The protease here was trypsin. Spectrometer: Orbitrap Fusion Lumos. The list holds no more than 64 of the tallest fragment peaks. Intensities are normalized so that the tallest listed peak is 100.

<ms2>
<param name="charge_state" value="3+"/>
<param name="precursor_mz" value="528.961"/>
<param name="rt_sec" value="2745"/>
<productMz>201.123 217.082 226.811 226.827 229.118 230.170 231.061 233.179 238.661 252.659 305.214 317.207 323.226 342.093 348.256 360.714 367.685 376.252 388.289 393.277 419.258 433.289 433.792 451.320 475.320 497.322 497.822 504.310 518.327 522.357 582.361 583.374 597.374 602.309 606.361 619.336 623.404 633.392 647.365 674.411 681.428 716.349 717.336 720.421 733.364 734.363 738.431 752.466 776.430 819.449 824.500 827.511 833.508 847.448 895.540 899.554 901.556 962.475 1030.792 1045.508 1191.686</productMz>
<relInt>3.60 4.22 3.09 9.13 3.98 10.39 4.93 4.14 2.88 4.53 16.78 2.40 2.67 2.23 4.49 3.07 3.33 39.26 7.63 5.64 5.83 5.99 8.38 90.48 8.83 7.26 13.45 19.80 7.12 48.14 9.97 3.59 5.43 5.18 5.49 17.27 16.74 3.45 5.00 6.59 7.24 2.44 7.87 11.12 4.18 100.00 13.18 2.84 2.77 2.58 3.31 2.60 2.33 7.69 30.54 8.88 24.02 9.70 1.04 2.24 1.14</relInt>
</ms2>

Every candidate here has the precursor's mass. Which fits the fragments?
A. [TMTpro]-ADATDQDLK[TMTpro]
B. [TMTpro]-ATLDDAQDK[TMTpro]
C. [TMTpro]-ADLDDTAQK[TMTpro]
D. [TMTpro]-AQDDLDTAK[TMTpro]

Option D, [TMTpro]-AQDDLDTAK[TMTpro]. Match counts for b and y ions: 2 for A, 2 for B, 2 for C and 10 for D.

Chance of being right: 0.99
Explained peaks: 201.123 -> internal-DL-CO, 217.082 -> internal-DT, 229.118 -> internal-DL, 231.061 -> internal-DD, 305.214 -> tag ion, 348.256 -> a1, 360.714 -> y4-H2O++, 376.252 -> b1, 451.320 -> y1, 504.310 -> b2, 522.357 -> y2, 602.309 -> b3-NH3, 619.336 -> b3, 623.404 -> y3, 716.349 -> b4-H2O, 717.336 -> b4-NH3, 720.421 -> y4-H2O, 734.363 -> b4, 738.431 -> y4, 819.449 -> a5, 833.508 -> y5-H2O, 847.448 -> b5, 962.475 -> b6, 1045.508 -> b7-H2O